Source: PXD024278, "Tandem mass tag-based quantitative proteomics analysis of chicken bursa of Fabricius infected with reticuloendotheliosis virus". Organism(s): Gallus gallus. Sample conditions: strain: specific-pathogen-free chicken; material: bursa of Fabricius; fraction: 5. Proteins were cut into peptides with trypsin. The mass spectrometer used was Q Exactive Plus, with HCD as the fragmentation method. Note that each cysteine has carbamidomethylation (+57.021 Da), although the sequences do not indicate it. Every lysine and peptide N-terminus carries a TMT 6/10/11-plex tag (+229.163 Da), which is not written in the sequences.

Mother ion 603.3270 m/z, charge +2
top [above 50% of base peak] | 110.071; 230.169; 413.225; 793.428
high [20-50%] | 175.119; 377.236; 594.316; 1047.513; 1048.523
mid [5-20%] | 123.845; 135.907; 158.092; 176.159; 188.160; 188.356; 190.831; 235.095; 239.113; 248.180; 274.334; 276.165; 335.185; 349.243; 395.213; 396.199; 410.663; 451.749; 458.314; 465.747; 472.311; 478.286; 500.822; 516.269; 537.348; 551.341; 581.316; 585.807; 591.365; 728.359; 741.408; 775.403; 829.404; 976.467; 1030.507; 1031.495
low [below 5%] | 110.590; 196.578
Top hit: FTLSDHTR, very high
Modified residues: only the fixed ones; Calculated mass: 1204.6403 Da; Precursor mass error: -0.7 ppm; Intensity explained: 69%; Backbone bonds with an ion: 6 of 7; Organism: Gallus gallus; Order not fixed by the main ion series: S4-D5
Assigned peaks:
* 110.071 = Imm-H
* 158.092 = y1-NH3
* 175.119 = y1
* 230.169 = intact tag
* 239.113 = int HT
* 276.165 = y2
* 349.243 = a1
* 377.236 = b1
* 395.213 = y3-H2O
* 396.199 = y3-NH3
* 413.225 = y3
* 465.747 = b6²⁺
* 478.286 = b2
* 516.269 = b7²⁺
* 591.365 = b3
* 594.316 = precursor-H2O²⁺
* 728.359 = y6
* 775.403 = b5-H2O
* 793.428 = b5
* 829.404 = y7